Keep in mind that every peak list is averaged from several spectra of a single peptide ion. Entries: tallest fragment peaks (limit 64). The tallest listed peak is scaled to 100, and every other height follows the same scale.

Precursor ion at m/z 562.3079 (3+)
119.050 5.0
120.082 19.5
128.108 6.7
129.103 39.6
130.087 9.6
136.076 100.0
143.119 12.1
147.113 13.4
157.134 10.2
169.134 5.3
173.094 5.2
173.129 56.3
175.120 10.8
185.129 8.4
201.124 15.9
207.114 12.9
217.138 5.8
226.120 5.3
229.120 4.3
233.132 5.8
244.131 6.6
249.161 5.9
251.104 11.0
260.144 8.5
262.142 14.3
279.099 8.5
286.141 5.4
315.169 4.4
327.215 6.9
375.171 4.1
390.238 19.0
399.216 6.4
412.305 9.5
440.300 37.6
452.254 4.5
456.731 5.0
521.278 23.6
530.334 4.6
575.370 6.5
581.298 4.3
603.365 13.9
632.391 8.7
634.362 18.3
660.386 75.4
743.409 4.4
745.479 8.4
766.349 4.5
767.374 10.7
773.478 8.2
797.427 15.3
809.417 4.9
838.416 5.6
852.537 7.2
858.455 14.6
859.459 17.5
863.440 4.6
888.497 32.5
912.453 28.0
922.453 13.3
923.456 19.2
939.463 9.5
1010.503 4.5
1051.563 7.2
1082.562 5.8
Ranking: {"RVALYGIDYLMKDK": "secure"}
Elemental formula: C77H125N19O21S; Matched intensity: 69%; Bonds covered: 11 of 13
Fragment ions: 120.082 = b2-NH3^2, 129.103 = y1-H2O, 130.087 = y1-NH3, 136.076 = immonium Y, 147.113 = y1, 157.134 = internal AL-CO, 185.129 = internal AL, 201.124 = internal ID-CO, 229.120 = internal ID, 244.131 = y2-H2O, 251.104 = internal DY-CO, 260.144 = internal MK, 262.142 = y2, 279.099 = internal DY, 286.141 = internal GID, 327.215 = b3, 375.171 = internal MKD, 390.238 = y3, 399.216 = y6^2, 412.305 = a4, 440.300 = b4, 456.731 = y7^2, 521.278 = y4, 575.370 = a5, 603.365 = b5, 632.391 = a6, 634.362 = y5, 660.386 = b6, 745.479 = a7, 773.478 = b7, 797.427 = y6, 888.497 = b8, 912.453 = y7, 1051.563 = b9, 1082.562 = y9

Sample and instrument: Sample: Escherichia coli. Precursor fragmentation: HCD.